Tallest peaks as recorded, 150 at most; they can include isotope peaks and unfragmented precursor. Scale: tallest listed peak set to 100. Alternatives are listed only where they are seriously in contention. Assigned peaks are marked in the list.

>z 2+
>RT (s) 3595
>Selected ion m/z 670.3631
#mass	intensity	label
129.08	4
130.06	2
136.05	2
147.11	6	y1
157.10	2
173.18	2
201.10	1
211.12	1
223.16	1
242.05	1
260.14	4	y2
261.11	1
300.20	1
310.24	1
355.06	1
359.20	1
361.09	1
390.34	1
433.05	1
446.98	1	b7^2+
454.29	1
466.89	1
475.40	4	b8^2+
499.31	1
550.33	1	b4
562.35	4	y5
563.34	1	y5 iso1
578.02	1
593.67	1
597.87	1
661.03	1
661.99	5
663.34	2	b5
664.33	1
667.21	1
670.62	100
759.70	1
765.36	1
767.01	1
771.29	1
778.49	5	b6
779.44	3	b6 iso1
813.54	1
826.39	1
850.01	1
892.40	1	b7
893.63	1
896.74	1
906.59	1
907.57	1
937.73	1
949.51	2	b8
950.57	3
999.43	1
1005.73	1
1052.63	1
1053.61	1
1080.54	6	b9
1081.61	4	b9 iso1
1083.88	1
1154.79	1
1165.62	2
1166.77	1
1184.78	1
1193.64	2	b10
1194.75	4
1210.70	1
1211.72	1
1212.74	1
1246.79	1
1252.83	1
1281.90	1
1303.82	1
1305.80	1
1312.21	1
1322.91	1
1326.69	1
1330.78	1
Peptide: RFFVLDNGMLK
Confidence: 99%
Other candidates: n/a
Mods: none | Elemental formula: C62H98N16O15S | Error: -0.1 ppm | Intensity explained: 21% | Bonds covered: 7 of 10 | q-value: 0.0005

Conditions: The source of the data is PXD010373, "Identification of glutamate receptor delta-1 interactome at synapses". Taxon: Mus musculus. Conditions of this sample: strain: Swiss; material: brain synaptic membrane fraction; time: postnatal day 15; extract: immunoprecipitation, on-bead tryptic digest. Proteolysis: trypsin. Instrument used: Orbitrap Fusion Lumos. Fragmentation used: HCD. Fragment tolerance: 0.5 m/z.